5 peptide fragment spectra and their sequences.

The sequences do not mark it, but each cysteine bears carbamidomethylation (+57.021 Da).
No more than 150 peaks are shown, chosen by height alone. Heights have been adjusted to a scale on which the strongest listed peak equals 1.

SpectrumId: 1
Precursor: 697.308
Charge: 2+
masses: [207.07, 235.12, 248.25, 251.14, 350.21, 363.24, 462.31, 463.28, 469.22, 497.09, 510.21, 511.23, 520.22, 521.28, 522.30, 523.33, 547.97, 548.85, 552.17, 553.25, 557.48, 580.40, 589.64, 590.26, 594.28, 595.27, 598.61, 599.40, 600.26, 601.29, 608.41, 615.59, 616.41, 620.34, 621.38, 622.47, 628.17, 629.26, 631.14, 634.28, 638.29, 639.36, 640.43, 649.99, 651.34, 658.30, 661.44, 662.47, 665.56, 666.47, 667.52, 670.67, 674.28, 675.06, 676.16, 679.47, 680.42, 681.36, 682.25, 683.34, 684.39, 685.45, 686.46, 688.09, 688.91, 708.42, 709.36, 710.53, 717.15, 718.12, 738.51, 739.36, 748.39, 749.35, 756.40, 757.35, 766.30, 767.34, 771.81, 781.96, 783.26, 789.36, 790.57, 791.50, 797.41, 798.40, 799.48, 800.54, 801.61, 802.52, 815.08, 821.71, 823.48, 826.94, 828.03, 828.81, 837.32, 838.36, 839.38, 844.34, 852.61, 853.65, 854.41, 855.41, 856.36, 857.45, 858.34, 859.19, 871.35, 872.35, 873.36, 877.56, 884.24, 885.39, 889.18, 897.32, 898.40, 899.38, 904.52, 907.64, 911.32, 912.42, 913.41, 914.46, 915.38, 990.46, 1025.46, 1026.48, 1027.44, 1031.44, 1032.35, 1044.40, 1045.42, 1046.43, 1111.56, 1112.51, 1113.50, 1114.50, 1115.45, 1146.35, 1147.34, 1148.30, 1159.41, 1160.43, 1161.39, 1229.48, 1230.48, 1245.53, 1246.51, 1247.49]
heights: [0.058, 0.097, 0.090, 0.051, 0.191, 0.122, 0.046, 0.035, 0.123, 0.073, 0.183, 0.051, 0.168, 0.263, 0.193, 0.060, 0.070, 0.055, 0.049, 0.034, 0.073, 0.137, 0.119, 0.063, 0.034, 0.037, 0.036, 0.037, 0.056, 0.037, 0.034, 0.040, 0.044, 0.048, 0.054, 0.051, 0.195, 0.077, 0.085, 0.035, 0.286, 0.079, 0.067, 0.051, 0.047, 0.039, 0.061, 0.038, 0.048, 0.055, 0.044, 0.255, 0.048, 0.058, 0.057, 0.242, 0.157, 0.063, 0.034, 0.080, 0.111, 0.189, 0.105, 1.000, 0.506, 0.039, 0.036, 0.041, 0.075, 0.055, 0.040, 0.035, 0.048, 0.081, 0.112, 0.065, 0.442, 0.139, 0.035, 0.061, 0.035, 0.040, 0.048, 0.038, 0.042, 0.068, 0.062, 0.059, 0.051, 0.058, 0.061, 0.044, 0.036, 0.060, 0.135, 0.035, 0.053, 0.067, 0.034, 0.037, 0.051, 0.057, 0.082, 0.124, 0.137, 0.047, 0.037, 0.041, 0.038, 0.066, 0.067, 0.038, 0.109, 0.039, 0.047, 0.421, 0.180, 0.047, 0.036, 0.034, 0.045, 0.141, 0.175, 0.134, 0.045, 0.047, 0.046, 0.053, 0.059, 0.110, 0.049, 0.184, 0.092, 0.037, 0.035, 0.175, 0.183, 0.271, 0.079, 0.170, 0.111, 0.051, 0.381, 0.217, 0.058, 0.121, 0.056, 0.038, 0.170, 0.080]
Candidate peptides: {"YADFMQQFDTK": "confident"}
Mods: none
Chemical formula: C63H88N14O20S
Peak identities: 207.07 a2, 235.12 b2, 350.21 b3, 363.24 y3, 469.22 a4, 497.09 b4, 510.21 y4, 511.23 y4 M+1, 580.40 y9++, 628.17 b5, 629.26 b5 M+1, 638.29 y5, 639.36 y5 M+1, 688.09 precursor-H2O++, 766.30 y6, 767.34 y6 M+1, 884.24 b7, 885.39 b7 M+1, 897.32 y7, 898.40 y7 M+1, 1027.44 y8-NH3, 1031.44 b8, 1032.35 b8 M+1, 1044.40 y8, 1045.42 y8 M+1, 1146.35 b9, 1147.34 b9 M+1, 1159.41 y9, 1160.43 y9 M+1, 1229.48 b10-H2O

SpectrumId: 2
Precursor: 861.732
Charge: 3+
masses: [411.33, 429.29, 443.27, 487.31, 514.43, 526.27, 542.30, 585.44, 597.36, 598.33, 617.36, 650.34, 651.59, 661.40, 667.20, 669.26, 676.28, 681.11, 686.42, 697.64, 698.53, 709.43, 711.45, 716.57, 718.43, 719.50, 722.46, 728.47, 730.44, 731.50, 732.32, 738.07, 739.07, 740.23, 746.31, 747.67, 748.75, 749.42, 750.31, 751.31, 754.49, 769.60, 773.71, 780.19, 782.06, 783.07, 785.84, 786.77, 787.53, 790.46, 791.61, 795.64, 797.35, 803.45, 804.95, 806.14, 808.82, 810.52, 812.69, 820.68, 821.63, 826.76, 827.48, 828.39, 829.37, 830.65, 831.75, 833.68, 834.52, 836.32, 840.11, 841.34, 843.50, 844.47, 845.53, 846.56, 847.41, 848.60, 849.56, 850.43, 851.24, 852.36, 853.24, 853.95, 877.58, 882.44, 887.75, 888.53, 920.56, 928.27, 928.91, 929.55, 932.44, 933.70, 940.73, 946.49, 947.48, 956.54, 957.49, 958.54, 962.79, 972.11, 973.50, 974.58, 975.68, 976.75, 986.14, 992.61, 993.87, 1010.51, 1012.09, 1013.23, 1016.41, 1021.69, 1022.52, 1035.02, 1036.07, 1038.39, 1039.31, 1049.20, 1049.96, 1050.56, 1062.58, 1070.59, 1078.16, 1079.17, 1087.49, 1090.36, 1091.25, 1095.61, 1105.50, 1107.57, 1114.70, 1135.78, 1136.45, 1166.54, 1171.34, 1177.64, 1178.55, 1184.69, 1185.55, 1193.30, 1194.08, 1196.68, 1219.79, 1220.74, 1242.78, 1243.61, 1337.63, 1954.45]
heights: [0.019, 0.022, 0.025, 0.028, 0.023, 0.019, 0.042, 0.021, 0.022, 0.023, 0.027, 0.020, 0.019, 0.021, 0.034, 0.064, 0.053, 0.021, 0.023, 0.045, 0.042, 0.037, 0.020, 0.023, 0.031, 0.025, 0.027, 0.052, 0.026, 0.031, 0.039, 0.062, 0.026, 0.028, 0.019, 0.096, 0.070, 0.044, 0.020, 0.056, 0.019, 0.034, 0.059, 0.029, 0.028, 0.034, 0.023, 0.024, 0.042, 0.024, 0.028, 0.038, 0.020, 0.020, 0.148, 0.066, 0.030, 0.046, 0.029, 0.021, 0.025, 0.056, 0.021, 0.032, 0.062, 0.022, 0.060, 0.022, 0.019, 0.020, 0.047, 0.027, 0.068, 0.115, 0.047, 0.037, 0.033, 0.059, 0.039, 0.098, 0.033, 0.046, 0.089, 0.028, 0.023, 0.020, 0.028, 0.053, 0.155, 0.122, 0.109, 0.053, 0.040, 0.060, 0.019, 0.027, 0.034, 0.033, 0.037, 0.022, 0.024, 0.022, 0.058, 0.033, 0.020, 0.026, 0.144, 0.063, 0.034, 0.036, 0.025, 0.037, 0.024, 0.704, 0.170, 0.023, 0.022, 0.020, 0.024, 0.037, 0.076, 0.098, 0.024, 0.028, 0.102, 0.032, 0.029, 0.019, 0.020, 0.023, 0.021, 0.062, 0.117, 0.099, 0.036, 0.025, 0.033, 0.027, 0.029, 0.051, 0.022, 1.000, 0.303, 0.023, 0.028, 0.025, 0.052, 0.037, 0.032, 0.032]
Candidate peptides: {"VVDDIWFYAGDKSNDFNWYTK": "confident"}
Mods: none
Chemical formula: C122H163N27O36
Peak identities: 429.29 b4, 542.30 b5, 597.36 y4, 728.47 b6, 928.91 y15++, 973.50 y7, 974.58 y7 M+1, 1021.69 y16++, 1078.16 y17++ or b18-H2O++, 1087.49 y8, 1135.78 y18++, 1166.54 b10, 1193.30 y19++

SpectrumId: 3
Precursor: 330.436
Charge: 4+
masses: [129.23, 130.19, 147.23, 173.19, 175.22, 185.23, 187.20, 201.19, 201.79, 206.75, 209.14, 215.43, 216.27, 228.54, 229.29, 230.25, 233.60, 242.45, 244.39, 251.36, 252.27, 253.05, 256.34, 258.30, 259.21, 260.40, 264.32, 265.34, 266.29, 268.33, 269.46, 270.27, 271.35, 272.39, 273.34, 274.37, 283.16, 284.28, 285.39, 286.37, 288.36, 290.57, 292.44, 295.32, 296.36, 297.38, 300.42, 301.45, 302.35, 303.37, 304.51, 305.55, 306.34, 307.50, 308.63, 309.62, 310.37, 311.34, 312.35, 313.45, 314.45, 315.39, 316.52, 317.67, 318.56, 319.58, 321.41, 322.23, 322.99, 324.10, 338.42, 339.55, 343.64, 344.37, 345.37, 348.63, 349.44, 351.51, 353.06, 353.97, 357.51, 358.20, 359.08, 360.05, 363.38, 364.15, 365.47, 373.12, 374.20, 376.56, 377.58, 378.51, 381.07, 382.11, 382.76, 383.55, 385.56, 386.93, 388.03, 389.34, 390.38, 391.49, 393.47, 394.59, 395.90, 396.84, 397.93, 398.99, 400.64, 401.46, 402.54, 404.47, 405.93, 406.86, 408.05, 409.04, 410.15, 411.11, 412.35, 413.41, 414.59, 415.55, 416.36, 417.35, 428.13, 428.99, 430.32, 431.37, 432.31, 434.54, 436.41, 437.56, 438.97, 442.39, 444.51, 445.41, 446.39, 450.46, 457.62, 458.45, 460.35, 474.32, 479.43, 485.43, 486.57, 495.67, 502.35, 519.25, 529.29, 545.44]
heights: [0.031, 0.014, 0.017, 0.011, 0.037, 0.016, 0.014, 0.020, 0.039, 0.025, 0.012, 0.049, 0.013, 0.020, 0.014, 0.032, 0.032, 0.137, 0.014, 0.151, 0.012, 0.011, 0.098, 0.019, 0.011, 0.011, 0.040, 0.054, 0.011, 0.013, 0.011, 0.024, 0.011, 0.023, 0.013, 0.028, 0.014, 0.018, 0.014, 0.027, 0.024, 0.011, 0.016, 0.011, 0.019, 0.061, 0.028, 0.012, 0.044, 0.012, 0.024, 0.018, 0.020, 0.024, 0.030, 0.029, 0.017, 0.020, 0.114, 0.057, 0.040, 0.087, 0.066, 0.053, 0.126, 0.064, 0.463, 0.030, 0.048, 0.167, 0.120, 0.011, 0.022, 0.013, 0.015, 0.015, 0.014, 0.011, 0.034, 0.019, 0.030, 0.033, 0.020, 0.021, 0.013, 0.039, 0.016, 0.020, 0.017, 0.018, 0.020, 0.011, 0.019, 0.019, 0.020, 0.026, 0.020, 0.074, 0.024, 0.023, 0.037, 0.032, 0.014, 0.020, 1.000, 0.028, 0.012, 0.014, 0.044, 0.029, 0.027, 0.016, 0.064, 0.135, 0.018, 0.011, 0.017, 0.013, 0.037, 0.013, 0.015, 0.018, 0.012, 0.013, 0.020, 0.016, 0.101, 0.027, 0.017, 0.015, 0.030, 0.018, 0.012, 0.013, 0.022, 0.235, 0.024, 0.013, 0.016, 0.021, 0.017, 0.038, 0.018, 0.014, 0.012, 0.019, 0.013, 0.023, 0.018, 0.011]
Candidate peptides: {"TKVTVDGVEKDK": "confident"}
Mods: none
Chemical formula: C56H99N15O21
Peak identities: 338.42 y6++, 395.90 y7++, 406.86 y11+++, 430.32 b4, 431.37 b4 M+1, 445.41 y8++, 519.25 y4

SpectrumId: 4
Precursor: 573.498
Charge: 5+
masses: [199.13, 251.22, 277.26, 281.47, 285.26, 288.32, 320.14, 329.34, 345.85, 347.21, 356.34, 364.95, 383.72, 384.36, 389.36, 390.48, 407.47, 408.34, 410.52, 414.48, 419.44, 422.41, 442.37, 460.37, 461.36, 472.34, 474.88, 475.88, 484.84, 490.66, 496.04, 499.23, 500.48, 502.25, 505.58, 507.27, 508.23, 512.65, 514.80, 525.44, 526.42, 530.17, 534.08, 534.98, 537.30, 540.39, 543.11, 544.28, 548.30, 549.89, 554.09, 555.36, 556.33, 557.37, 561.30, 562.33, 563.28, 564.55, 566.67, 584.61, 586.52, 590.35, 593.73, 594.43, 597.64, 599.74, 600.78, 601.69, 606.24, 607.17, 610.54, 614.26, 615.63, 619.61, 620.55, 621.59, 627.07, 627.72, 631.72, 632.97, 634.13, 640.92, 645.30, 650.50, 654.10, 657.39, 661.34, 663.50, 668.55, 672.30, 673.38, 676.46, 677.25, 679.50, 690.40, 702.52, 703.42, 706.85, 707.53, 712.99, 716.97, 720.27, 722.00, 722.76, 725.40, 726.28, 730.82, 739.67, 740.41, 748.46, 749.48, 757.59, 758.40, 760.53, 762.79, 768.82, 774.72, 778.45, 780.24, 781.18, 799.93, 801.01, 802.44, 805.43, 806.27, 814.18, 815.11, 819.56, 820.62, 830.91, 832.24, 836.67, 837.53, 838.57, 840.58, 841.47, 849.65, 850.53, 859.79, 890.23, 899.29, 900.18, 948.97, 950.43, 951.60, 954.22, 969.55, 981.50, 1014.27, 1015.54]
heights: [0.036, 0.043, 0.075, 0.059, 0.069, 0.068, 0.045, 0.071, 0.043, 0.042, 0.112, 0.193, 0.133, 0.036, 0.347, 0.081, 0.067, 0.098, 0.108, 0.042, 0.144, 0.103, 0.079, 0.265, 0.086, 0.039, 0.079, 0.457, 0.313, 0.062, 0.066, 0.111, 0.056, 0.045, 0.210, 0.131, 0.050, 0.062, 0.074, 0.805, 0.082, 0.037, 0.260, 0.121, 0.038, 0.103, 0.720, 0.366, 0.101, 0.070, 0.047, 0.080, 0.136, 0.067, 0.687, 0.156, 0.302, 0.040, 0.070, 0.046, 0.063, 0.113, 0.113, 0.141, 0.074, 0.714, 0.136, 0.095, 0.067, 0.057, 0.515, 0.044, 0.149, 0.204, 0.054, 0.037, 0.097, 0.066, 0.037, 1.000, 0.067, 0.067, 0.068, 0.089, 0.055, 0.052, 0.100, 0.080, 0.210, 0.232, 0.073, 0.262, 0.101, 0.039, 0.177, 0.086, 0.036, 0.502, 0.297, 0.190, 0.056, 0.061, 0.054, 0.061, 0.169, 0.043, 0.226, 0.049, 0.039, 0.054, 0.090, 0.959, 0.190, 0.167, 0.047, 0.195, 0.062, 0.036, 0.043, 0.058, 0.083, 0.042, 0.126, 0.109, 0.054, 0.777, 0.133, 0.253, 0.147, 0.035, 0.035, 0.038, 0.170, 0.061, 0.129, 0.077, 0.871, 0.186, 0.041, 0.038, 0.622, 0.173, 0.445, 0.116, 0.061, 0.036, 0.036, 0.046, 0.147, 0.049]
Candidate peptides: {"SRVEANADDQIAKDLAVVMFETATLR": "confident"}
Mods: none
Chemical formula: C122H203N35O42S
Peak identities: 288.32 y2, 364.95 b7++, 389.36 y3, 390.48 y3 M+1, 419.44 y7++, 422.41 b8++, 460.37 y4, 461.36 y4 M+1, 472.34 b4, 484.84 y8++, 543.11 b5 or b15+++, 561.30 y5, 562.33 y5 M+1, 599.74 b17+++, 632.97 b18+++, 657.39 b6, 690.40 y6, 757.59 b14++, 814.18 b15++, 837.53 y7, 838.57 y7 M+1, 849.65 b16++, 899.29 b17++, 948.97 b18++, 1014.27 b19++

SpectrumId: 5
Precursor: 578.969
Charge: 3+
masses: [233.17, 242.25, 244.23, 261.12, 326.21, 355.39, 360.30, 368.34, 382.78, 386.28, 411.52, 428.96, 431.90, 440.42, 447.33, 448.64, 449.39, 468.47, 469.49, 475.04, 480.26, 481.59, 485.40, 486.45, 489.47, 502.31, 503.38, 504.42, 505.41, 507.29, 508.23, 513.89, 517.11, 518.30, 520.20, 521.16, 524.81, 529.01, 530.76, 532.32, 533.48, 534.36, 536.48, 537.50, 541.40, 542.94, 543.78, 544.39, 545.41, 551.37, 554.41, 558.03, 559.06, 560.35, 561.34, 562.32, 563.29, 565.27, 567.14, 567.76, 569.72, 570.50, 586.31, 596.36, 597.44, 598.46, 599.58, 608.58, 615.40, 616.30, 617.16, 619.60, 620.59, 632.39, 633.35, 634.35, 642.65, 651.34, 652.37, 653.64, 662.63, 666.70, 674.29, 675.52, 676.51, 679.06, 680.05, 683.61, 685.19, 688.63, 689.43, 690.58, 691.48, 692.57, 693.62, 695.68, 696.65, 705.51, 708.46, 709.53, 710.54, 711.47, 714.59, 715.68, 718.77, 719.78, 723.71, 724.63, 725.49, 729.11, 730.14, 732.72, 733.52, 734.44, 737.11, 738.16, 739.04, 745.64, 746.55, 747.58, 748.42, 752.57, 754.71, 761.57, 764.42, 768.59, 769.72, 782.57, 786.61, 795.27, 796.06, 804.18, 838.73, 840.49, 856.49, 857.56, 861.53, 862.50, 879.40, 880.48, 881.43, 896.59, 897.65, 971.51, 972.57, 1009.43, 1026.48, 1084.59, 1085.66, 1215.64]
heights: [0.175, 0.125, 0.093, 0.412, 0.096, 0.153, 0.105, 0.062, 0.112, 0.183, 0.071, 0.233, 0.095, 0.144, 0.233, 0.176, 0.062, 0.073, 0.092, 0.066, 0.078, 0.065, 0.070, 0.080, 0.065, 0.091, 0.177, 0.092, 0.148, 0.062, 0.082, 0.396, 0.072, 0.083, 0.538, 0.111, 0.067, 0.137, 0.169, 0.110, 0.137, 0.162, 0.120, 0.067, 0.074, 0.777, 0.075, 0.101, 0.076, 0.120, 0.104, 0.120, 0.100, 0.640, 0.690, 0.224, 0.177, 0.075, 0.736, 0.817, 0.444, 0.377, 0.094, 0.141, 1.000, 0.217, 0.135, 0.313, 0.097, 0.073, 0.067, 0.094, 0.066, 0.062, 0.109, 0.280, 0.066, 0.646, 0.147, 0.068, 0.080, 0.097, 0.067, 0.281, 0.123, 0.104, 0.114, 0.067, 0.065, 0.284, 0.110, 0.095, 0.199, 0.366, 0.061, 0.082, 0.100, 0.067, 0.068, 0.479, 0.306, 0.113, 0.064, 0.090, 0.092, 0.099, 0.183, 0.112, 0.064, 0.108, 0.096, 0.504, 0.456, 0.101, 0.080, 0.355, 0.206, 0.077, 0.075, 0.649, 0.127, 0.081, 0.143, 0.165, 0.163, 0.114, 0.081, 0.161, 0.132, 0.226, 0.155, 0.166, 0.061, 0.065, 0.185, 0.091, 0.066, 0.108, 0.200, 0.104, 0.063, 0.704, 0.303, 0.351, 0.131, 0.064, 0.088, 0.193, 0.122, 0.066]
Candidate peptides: {"AGIGSPLLFDLMCVNK": "confident"}
Mods: only the fixed ones
Chemical formula: C77H127N19O22S2
Source protein: Novel STAND NTPase 3 domain-containing protein (CGI_10026128, K1QTJ2)
Location: 318-333
Peak identities: 261.12 y2, 355.39 b8++, 360.30 y3, 386.28 b5, 428.96 b9++, 486.45 b10++, 513.89 y8++, 520.20 y4, 521.16 y4 M+1, 542.94 b11++, 596.36 b7, 608.58 b12++, 651.34 y5, 652.37 y5 M+1, 675.52 y11++, 709.53 b8, 718.77 y12++, 738.16 b14++, 747.58 y13++, 764.42 y6, 804.18 y14++, 856.49 b9, 857.56 b9 M+1, 879.40 y7, 880.48 y7 M+1, 971.51 b10, 972.57 b10 M+1, 1009.43 y8-NH3, 1026.48 y8, 1084.59 b11, 1085.66 b11 M+1, 1215.64 b12

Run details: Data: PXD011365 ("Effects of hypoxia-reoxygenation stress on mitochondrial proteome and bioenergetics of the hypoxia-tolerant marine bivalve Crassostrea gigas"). The sample under study is from Magallana gigas. Enzyme used for proteolysis: trypsin. Fragment masses are of low resolution, good to about 0.5 m/z.